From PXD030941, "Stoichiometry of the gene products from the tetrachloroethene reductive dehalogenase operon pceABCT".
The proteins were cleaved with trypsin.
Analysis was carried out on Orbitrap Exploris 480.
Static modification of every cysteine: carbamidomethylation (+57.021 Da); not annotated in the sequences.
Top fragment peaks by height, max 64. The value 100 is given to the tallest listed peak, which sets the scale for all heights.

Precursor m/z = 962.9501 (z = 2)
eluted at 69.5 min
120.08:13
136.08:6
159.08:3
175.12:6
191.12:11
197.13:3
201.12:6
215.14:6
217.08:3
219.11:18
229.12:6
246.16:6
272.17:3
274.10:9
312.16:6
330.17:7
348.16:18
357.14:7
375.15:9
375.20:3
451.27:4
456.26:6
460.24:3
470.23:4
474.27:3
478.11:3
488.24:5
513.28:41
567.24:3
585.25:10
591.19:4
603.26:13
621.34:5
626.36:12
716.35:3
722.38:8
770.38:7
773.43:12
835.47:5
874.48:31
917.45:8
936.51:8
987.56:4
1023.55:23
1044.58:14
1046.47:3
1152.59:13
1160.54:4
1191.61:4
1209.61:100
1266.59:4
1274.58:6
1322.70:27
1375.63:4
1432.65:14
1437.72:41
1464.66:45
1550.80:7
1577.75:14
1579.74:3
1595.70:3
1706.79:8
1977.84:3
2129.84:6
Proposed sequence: DITYGTNNEFGFDYLR
Confidence: 90%
Not ruled out: none found
Modified residues: none; Elemental formula: C87H121N21O29; Calculated mass: 1923.8639 Da; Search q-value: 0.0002; Peptide ends: one end was not made by the enzyme; Residues whose order the peaks leave open: D1-I2, N8-E9, G11-D13, Y14-L15
Fragment annotation: y1 at 175.12; y3 at 451.27; y6 at 770.38; y7 at 917.45; y9 at 1160.54; y10 at 1274.58; y11 at 1375.63; y12 at 1432.65; y13 at 1595.70; b2 at 229.12; b3 at 330.17; b3-H2O at 312.16; a2 at 201.12; immonium F at 120.08; immonium Y at 136.08